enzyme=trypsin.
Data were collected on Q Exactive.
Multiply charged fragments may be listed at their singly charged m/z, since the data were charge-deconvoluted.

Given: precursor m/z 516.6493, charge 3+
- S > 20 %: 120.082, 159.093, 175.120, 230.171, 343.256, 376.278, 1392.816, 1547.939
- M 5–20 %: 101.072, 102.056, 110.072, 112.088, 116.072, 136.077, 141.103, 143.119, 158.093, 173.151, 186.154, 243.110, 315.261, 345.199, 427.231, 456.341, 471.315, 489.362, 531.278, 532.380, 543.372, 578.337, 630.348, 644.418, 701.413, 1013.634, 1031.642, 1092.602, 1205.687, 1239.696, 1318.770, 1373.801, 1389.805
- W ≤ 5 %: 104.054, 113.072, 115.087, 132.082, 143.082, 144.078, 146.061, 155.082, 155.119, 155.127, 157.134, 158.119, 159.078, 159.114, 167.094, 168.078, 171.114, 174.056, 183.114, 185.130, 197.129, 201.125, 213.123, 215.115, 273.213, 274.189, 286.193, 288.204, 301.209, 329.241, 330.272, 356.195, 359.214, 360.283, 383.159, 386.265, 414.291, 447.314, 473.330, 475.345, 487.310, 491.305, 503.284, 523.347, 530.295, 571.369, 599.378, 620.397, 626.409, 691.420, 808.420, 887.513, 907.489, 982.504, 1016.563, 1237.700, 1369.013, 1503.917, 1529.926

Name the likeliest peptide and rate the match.
(+229.16)-LLSTWGEK(+229.16)R [99%]

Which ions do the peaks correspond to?
precursor 1547.939
cleaved tag 230.171
y1 175.120
W immonium 159.093
b1 343.256
y2 532.380
a1 315.261
b8 1373.801
y1-NH3 158.093
b4 644.418
y8 1205.687
R-NH3 immonium 112.088
E immonium 102.056
b3 543.372
y7 1092.602
y4-NH3 701.413
b2 456.341
b4-H2O 626.409
y6^2 503.284
b6 887.513
b7 1016.563

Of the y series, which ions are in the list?
y1, y2, y6, y7 and y8.

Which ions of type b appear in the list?
b1, b2, b3, b4, b6, b7 and b8.

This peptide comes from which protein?
UPF0065 protein in gbd 5'region (Q44018), residues 224 to 232; number of other genes with the same peptide: 3.